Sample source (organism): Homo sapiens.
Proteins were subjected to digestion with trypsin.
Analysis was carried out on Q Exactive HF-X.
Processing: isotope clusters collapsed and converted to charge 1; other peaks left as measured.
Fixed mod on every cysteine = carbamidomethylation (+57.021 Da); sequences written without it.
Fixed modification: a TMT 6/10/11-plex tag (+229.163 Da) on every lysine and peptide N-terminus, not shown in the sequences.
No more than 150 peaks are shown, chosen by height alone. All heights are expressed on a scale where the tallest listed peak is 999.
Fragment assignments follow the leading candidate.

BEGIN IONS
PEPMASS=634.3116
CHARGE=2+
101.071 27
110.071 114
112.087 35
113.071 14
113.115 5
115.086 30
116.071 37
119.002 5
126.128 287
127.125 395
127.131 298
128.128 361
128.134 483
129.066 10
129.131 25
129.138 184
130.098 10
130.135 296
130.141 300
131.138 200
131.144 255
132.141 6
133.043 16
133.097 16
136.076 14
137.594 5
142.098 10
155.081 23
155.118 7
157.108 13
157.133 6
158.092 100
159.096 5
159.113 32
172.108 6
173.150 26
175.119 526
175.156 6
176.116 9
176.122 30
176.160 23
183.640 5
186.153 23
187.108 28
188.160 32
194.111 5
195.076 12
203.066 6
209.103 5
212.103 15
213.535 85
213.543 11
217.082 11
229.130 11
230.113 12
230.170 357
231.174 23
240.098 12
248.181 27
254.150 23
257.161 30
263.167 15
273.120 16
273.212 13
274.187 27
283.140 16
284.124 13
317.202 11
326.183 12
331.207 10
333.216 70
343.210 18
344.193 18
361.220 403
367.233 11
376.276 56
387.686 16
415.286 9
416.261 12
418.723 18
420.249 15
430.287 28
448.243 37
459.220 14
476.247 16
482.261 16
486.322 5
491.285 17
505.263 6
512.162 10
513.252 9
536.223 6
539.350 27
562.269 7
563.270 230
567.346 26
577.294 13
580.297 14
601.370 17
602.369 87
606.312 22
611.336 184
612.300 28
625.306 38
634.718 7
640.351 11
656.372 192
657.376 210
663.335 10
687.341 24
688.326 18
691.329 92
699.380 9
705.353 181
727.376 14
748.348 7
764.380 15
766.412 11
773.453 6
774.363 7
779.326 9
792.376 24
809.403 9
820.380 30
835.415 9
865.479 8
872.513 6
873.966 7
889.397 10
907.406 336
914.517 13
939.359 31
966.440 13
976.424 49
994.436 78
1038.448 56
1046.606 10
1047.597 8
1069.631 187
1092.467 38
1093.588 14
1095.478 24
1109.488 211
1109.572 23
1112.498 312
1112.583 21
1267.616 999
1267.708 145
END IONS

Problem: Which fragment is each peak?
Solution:
101.071 imm Q
112.087 imm R-NH3
126.128 reporter
127.125 reporter
127.131 reporter
128.128 reporter
128.134 reporter
129.131 reporter
129.138 reporter
130.135 reporter
130.141 reporter
131.138 reporter
131.144 reporter
132.141 reporter iso1
157.108 y(1)-H2O
158.092 y(1)-NH3
159.096 y(1)-NH3 iso1
175.119 y(1)
176.122 y(1) iso1
230.113 y(4)-NH3^2+
230.170 tag ion
231.174 tag ion iso1
257.161 y(2)-NH3
274.187 y(2)
333.216 a(1)
343.210 y(3)-H2O
344.193 y(3)-NH3
361.220 y(3)
420.249 a(2)
448.243 b(2)
459.220 y(4)-NH3
476.247 y(4)
563.270 b(3)
577.294 y(5)
625.306 p-H2O^2+
663.335 a(4)
687.341 y(6)-H2O
688.326 y(6)-NH3
691.329 b(4)
705.353 y(6)
764.380 a(5)
774.363 b(5)-H2O
792.376 b(5)
820.380 y(7)
889.397 b(6)-H2O
907.406 b(6)
966.440 a(7)
976.424 b(7)-H2O
994.436 b(7)
1267.616 p

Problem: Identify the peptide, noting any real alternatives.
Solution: MSDQTDSVR - secure

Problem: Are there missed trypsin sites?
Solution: None present.

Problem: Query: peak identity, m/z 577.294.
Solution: The identity of the m/z 577.294 peak is y(5): the last 5 residues (TDSVR), charge 1+.

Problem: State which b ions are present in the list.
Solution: b2, b3, b4, b5, b6 and b7.

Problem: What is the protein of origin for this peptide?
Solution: TATA-binding protein-associated factor 172 (BTAF1, O14981), residues 1195 to 1203.